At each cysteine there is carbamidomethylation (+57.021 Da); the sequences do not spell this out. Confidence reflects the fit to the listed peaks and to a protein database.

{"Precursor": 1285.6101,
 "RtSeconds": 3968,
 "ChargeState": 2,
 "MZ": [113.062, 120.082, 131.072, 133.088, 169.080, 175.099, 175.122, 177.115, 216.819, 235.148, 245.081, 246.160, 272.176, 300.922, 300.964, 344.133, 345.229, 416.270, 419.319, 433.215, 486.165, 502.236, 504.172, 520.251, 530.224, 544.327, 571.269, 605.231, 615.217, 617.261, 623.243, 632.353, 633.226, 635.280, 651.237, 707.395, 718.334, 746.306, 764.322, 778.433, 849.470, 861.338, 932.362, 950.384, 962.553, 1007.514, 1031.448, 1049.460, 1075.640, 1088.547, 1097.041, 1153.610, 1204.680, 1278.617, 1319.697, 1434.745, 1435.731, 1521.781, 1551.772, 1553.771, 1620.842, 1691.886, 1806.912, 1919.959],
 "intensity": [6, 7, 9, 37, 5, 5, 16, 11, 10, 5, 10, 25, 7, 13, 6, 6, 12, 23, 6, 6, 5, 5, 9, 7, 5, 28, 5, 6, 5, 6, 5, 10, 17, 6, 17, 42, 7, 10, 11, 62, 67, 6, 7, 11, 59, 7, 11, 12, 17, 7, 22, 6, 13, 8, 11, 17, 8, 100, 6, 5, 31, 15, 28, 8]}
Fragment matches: 175.122 y1 +R; 246.160 y2 +A; 345.229 y3 +V; 416.270 y4 +A; 544.327 y5 +Q; 707.395 y6 +Y; 778.433 y7 +A; 849.470 y8 +A; 962.553 y9 +L; 1075.640 y10 +I; 1204.680 y11 +E; 1434.745 y13 +DD; 1521.781 y14 +S; 1620.842 y15 +V; 1691.886 y16 +A; 1806.912 y17 +D; 245.081 b2 +DE; 504.172 b5 +SN[Deamidated]G; 651.237 b6 +F; 764.322 b7 +I; 950.384 b9 +DA; 1049.460 b10 +V; 633.226 b6-18; 746.306 b7-18; 861.338 b8-18; 1031.448 b10-18; 623.243 a6; 433.215 internal-N[Deamidated]GFI; 120.082 imm F
Peptide call: DESN[Deamidated]GFIDAVSDDEILAAYQAVAR - 0.95
Modified residues: deamidation on N4
Precursor error: +9.2 ppm
Cleavages seen: 19 of 23
Protein: Threonine synthase (thrC, A0A1D2LFQ4)
Species: Brochothrix thermosphacta
Order not shown by the fragments: D1-E2, S3-G5

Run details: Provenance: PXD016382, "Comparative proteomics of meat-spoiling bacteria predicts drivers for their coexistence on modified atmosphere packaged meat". Experimental condition: material: bacterial cells; medium: meat simulation medium; time: exponential growth phase. The digesting enzyme was trypsin. Spectra were acquired by HCD fragmentation; the instrument was Q Exactive HF-X.